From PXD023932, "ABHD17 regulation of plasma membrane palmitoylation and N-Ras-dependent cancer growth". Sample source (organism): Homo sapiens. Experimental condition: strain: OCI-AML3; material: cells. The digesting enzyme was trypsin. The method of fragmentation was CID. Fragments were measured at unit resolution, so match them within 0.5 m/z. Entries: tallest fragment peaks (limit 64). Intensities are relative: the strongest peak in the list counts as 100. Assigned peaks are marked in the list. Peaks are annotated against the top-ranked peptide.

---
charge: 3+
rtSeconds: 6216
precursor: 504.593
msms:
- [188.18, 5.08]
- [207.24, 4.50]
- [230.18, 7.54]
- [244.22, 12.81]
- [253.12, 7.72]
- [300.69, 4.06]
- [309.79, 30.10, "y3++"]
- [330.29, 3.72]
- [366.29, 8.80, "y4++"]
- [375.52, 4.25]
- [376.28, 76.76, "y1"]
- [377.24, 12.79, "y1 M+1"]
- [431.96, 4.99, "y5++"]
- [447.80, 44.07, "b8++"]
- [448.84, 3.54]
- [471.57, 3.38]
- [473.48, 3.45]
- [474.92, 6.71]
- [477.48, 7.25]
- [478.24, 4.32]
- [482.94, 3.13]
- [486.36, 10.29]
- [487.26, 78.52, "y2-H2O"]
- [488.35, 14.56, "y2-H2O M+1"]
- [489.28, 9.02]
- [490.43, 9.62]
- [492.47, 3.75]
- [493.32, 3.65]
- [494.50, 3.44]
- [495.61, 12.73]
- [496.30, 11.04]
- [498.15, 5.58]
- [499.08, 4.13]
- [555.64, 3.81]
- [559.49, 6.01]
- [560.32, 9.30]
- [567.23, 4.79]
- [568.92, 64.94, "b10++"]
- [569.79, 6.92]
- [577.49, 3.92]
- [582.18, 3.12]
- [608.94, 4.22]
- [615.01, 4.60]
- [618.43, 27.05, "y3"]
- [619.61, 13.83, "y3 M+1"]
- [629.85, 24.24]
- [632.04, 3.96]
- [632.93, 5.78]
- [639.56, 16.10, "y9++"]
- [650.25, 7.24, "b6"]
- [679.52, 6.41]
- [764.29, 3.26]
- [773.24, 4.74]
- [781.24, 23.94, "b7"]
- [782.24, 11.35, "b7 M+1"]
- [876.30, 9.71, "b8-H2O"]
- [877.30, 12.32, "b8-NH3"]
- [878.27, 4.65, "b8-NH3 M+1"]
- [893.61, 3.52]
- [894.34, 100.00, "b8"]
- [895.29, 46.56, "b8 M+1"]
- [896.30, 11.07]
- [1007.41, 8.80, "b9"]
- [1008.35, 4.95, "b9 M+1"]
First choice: SFNDDAMLIEK[+229.1629]
Estimated confidence: 0.99
Modified residues: a TMT 6/10/11-plex tag on K11
Monoisotopic mass: 1510.7540 Da
Backbone bonds with an ion: 6 of 10
Taxon: Homo sapiens
Precursor neutral mass: 1510.757 Da
Order taken from the database: S1-F2, N3-A6